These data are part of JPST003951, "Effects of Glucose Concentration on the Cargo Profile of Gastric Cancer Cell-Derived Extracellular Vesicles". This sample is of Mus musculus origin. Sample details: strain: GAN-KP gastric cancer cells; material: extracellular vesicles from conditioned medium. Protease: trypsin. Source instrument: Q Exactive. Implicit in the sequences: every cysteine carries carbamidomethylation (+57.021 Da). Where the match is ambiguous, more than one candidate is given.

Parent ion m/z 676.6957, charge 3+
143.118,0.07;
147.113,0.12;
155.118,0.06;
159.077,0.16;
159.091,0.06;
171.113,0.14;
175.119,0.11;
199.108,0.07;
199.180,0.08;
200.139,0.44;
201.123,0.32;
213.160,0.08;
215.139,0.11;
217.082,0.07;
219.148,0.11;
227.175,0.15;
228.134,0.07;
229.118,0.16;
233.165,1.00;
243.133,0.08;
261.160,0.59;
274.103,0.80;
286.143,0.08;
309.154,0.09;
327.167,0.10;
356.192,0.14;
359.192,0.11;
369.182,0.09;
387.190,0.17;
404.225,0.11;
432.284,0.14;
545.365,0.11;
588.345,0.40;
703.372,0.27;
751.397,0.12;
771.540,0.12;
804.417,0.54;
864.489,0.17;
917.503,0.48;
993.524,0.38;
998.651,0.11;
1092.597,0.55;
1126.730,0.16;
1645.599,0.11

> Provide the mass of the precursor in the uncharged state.
2027.065 Da, the result of (m/z minus 1.00728) times 3.

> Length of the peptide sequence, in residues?
Residue count: 19.

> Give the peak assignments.
175.119 (y(1) +R), 404.225 (y(3) +TQ), 588.345 (y(5) +AL), 703.372 (y(6) +D), 804.417 (y(7) +T), 917.503 (y(8) +L), 159.077 (b(2) +SA), 274.103 (b(3) +D), 387.190 (b(4) +L), 359.192 (a(4)), 309.154 (internal PTQ-H2O), 327.167 (internal PTQ)

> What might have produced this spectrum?
SADLLGLDPTQLTDALTQR - almost certain, 99%